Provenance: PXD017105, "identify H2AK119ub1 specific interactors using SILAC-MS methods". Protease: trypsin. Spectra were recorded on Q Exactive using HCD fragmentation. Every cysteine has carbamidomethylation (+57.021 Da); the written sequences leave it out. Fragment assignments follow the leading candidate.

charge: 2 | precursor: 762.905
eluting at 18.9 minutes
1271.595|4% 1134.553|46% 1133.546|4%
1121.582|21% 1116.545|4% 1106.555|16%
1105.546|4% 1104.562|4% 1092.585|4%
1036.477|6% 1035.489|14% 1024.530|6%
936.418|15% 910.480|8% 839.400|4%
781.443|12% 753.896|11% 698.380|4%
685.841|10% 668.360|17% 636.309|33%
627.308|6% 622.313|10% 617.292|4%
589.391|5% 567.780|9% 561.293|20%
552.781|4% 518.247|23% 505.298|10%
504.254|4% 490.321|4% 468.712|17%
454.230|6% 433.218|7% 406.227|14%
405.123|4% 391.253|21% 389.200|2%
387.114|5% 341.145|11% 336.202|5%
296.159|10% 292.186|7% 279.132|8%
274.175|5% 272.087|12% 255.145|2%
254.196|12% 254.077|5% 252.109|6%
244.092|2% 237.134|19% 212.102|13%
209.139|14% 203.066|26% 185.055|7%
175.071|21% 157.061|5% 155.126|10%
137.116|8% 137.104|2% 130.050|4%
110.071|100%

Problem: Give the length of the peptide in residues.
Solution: It contains 13 residues.

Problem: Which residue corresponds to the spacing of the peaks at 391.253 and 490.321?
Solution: For a gap of 99.068, the match is valine (V), with residue mass 99.068.

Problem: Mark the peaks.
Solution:
  155.126 y(1) +K(+8)
  254.196 y(2) +V
  391.253 y(3) +H
  490.321 y(4) +V
  589.391 y(5) +V
  1092.585 y(10)
  698.380 y(12)²⁺ +R(+10)H
  296.159 b(2) +ER(+10)
  433.218 b(3) +H
  936.418 b(8)
  468.712 b(8)²⁺
  1035.489 b(9) +V
  518.247 b(9)²⁺
  1134.553 b(10) +V
  567.780 b(10)²⁺
  1271.595 b(11) +H
  636.309 b(11)²⁺
  685.841 b(12)²⁺ +V
  137.116 y(1)-H2O
  279.132 b(2)-NH3
  1116.545 b(10)-H2O
  627.308 b(11)-H2O²⁺
  1106.555 a(10)
  753.896 precursor-H2O²⁺
  209.139 internal-VH-CO
  237.134 internal-VH
  336.202 internal-VVH
  110.071 imm. H

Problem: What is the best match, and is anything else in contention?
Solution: ER(+10)HPGSFDVVHVK(+8)
Certainty: confident

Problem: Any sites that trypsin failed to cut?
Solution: None present.